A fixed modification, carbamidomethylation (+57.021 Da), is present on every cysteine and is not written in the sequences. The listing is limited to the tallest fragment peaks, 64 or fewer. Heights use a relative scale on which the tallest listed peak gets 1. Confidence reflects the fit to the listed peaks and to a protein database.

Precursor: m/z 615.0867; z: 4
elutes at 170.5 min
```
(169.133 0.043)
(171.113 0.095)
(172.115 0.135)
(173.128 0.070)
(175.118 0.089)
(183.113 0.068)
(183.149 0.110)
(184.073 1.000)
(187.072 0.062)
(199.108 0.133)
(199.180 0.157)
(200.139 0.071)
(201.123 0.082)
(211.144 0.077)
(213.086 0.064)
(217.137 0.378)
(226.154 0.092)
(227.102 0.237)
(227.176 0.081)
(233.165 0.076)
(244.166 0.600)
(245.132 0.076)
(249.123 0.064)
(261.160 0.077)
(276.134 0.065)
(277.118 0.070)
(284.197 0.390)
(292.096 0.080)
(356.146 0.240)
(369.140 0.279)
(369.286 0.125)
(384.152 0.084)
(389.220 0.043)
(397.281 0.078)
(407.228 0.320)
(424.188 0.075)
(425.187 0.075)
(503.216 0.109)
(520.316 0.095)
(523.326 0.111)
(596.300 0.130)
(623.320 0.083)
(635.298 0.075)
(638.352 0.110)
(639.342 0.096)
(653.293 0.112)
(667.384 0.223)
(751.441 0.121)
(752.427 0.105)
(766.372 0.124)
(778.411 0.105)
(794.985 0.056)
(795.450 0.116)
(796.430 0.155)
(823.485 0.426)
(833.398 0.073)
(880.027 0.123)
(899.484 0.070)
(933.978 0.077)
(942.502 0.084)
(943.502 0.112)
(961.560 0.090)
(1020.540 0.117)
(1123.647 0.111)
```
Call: MISGM[Oxidation]YLGEIVRNILIDFTKK
Assignment confidence: 85%
Also possible: none of these [15%]
Mods: oxidation on M5 | Intensity explained: 16% | Bonds covered: 8 of 20 | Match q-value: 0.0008 | Species: Mus musculus | Measured neutral mass: 2456.318 Da | Order taken from the database: M1-I2, S3-M5, E9-L15, F18-K21
Matched peaks: y14^2 = 823.485, a2 = 217.137, y15^2 = 880.027, y6 = 751.441, y4 = 523.326, y5 = 638.352, y16^2 = 961.560, b2 = 245.132, y13^2 = 794.985

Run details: The biological source of the sample is Mus musculus. Conditions of this sample: genotype: wild type. The enzyme used for digestion was trypsin. The mass spectrometer used was Q Exactive Plus, with HCD as the fragmentation method.